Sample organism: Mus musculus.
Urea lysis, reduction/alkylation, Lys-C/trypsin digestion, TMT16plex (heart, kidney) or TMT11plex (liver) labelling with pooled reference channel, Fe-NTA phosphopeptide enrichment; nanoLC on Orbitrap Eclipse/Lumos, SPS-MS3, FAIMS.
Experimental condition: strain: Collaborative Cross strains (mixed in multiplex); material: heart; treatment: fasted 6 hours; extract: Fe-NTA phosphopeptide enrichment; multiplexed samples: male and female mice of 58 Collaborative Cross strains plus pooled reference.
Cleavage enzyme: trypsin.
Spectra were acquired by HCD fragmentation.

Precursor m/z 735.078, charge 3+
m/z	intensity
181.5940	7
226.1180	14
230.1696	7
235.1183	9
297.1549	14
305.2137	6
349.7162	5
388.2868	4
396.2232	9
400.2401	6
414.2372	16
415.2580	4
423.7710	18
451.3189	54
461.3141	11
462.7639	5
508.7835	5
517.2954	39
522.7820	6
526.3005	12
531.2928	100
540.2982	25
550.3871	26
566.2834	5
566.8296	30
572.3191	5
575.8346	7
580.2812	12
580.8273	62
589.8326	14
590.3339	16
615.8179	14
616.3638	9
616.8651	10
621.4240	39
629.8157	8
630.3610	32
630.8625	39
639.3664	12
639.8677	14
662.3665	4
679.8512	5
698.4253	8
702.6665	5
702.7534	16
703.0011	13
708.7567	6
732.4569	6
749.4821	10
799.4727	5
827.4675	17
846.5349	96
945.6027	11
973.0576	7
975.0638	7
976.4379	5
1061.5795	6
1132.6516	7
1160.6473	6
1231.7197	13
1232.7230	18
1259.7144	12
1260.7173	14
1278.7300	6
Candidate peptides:
- (tmtpro)-RPAS(ph)EPHVVPQAVK(tmtpro)	confident
Modified residues: a TMTpro tag on the N-terminus, phosphorylation on S4 and a TMTpro tag on K14 | Molecular formula: C83[13C]14H162N23[15N]4O28P | Calculated monoisotopic mass: 2202.2171 Da | Explained intensity: 65% | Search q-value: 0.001 | Protein match: Titin (Ttn, A2ASS6) | Location: 753-766 | Protein's organism: Mus musculus | Precursor neutral mass: 2202.212 Da | Order not shown by the fragments: P2-H7
What each peak is: 226.1180 int. PQ, 235.1183 int. PH, 297.1549 int. PQA, 305.2137 whole tag, 349.7162 b4-H3PO4 2+, 396.2232 int. VPQA, 414.2372 b5-H3PO4 2+, 415.2580 y5-NH3 2+, 423.7710 y5 2+, 451.3189 y1, 461.3141 b1, 462.7639 b6-H3PO4 2+, 531.2928 b7-H3PO4 2+, 550.3871 y2, 580.2812 b7 2+, 580.8273 b8-H3PO4 2+, 621.4240 y3, 629.8157 b8 2+, 630.3610 b9-H3PO4 2+, 630.8625 b9-H3PO4 2+ 13C, 698.4253 b4-H3PO4, 732.4569 y4-NH3, 749.4821 y4, 827.4675 b5-H3PO4, 846.5349 y5, 945.6027 y6, 1061.5795 b7-H3PO4, 1160.6473 b8-H3PO4, 1259.7144 b9-H3PO4, 1260.7173 b9-H3PO4 13C